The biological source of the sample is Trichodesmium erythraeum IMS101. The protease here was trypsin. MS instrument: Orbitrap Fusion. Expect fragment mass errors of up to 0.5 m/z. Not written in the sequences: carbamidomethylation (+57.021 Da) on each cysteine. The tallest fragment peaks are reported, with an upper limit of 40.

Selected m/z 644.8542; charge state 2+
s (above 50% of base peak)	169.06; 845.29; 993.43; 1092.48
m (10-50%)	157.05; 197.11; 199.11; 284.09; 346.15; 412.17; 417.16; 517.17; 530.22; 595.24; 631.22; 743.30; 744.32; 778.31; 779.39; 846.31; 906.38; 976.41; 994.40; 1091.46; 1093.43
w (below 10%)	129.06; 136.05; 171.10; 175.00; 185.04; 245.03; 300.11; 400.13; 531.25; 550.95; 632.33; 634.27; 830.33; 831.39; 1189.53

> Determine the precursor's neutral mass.
1287.694 Da, found by subtracting 1.00728 from the m/z and multiplying the difference by 2.

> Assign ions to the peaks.
157.05: y1-H2O; 169.06: a2; 175.00: y1; 197.11: b2; 400.13: y3-NH3; 417.16: y3; 530.22: y4; 595.24: y10++; 631.22: y5; 632.33: y5 iso1; 778.31: y6; 779.39: y6 iso1; 906.38: y7; 976.41: y8-NH3; 993.43: y8; 994.40: y8 iso1; 1092.48: y9; 1093.43: y9 iso1; 1189.53: y10

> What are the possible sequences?
VPVSQFTLQNR, probability 0.99

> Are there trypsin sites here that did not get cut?
There are none.

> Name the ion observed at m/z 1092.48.
m/z 1092.48 is y9: the last 9 residues (VSQFTLQNR), charge 1+.

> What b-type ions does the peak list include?
b2.

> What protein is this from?
DNA gyrase subunit A (gyrA, Q10X34), residues 770 to 780.